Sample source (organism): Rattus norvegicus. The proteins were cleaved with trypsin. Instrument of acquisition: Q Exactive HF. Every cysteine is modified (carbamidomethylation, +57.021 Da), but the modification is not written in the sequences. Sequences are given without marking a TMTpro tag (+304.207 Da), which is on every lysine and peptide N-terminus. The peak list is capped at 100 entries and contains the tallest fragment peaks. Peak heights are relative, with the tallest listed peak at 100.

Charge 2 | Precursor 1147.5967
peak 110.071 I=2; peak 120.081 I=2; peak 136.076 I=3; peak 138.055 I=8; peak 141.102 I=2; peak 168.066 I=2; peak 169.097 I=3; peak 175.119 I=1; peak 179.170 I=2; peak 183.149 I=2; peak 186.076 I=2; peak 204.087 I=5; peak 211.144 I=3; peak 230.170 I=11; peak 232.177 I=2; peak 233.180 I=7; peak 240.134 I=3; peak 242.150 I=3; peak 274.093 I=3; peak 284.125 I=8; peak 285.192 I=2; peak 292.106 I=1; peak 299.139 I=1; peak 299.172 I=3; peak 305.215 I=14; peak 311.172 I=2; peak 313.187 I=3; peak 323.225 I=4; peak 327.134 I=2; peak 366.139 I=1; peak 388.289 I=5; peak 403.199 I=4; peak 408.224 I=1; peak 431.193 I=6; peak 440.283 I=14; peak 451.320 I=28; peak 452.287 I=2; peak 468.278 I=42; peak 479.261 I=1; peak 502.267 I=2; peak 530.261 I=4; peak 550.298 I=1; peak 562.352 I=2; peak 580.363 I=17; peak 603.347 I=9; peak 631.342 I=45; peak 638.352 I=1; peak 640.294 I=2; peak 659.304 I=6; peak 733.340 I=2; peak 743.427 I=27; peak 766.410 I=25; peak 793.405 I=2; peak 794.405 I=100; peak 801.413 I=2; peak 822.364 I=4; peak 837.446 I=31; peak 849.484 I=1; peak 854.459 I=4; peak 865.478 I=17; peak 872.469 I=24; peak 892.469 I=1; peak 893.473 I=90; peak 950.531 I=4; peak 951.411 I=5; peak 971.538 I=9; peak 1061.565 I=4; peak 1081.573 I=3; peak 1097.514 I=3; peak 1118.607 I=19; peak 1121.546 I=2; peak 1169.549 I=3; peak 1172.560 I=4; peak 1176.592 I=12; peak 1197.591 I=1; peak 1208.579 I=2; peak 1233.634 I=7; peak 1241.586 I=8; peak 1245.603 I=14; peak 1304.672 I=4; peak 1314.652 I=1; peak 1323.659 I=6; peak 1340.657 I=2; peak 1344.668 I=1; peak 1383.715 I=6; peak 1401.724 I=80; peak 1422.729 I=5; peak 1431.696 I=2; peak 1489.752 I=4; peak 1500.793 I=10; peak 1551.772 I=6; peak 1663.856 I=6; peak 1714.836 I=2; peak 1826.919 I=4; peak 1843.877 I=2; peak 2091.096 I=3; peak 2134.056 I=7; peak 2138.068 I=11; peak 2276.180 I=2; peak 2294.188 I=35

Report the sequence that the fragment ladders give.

Precursor m/z = 1147.5967, charge = 2+, neutral mass = 2293.179 Da.

y series (read from the C-terminus; start 19.018, water plus a proton):
y1 451.320: +432.302 = K(+304.21)
y2 580.363: +129.043 = E
y3 743.427: +163.064 = Y
y4 872.469: +129.042 = E
y5 971.538: +99.069 = V
y6 1118.607: +147.069 = F
y7 1233.634: +115.027 = D
y8 1304.672: +71.038 = A
y9 1401.724: +97.052 = P
y10 1500.793: +99.069 = V
y11 1663.856: +163.063 = Y
y12 1826.919: +163.063 = Y
MH+ exceeds the last y ion by 467.27, corresponding to Y with the terminal +304.21

b series, reading in from the N-terminus, initial value a proton (1.007):
b1 468.278: +467.271 = Y with the terminal +304.21
b2 631.342: +163.064 = Y
b3 794.405: +163.063 = Y
b4 893.473: +99.068 = V
b6 1061.565: +168.092 = a gap that could be A + P
b7 1176.592: +115.027 = D
b8 1323.659: +147.067 = F
b9 1422.729: +99.070 = V
b10 1551.772: +129.043 = E
b11 1714.836: +163.064 = Y
b12 1843.877: +129.041 = E
Gap from the last b ion to MH+ - H2O: 432.30 = K(+304.21)

YYYVPADFVEYEK, calculated mass 2293.180 Da, is the peptide that was matched.

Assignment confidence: very strong
Fragment ions: {"451.320": "y1", "580.363": "y2", "743.427": "y3", "872.469": "y4", "971.538": "y5", "1118.607": "y6", "1233.634": "y7", "1304.672": "y8", "1401.724": "y9", "1500.793": "y10", "1663.856": "y11", "1826.919": "y12", "468.278": "b1", "631.342": "b2", "794.405": "b3", "893.473": "b4", "1061.565": "b6", "1176.592": "b7", "1323.659": "b8", "1422.729": "b9", "1551.772": "b10", "1714.836": "b11", "1843.877": "b12", "562.352": "y2-H2O", "854.459": "y4-H2O", "1383.715": "y9-H2O", "440.283": "a1", "603.347": "a2", "766.410": "a3", "865.478": "a4", "2294.188": "prec", "141.102": "internal-PA-CO", "169.097": "internal-PA", "284.125": "internal-PAD", "299.139": "internal-YY-CO", "327.134": "internal-YY", "431.193": "internal-PADF", "530.261": "internal-PADFV", "659.304": "internal-PADFVE", "120.081": "immonium F", "136.076": "immonium Y", "305.215": "cleaved tag"}